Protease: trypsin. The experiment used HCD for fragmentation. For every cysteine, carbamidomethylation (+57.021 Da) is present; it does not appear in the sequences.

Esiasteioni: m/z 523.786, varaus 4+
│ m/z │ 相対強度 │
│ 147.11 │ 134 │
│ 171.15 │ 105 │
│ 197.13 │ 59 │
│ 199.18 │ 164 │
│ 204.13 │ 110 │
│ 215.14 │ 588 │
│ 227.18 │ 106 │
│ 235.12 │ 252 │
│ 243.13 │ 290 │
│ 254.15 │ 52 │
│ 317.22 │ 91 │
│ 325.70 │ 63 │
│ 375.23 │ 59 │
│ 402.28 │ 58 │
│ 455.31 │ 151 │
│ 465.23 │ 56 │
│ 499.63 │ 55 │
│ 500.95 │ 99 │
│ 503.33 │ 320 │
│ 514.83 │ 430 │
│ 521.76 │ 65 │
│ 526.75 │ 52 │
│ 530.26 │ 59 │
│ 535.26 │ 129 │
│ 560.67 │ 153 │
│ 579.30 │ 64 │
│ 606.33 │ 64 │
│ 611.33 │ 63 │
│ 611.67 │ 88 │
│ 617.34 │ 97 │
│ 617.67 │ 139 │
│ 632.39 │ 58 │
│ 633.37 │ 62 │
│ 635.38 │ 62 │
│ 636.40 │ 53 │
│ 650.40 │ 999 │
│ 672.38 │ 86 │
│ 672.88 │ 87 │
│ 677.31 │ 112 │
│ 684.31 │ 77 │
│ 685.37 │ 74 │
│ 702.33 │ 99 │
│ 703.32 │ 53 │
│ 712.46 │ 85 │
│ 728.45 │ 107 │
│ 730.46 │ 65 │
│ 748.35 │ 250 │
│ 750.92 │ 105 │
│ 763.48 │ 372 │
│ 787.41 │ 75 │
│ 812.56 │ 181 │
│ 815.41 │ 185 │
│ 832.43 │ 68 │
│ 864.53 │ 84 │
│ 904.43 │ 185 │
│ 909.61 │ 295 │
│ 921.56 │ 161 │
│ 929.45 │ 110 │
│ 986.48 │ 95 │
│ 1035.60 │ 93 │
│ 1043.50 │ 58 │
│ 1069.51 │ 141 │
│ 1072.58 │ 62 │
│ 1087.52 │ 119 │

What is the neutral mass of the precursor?
Subtract 1.00728 from the m/z and multiply the result by 4: 2091.115 Da.

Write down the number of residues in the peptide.
It contains 18 residues.

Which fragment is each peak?
147.11 y1 +K
402.28 y3 +VR
503.33 y4 +T
650.40 y5 +F
325.70 y5(2+)
763.48 y6 +I
864.53 y7 +T
921.56 y8 +G
1035.60 y9 +N
617.34 y16(3+)
243.13 b2 +IE
632.39 y5-18
633.37 y5-17
215.14 a2
702.33 PMRETS internal
617.67 y16(3+) M+1

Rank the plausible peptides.
IEPMRETSLNGTIFTVRK (secure, 99%)

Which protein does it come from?
Bromodomain and PHD finger-containing protein 3 (BRPF3, Q9ULD4), residues 362 to 379.

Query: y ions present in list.
y1, y3, y4, y5, y6, y7, y8, y9 and y16.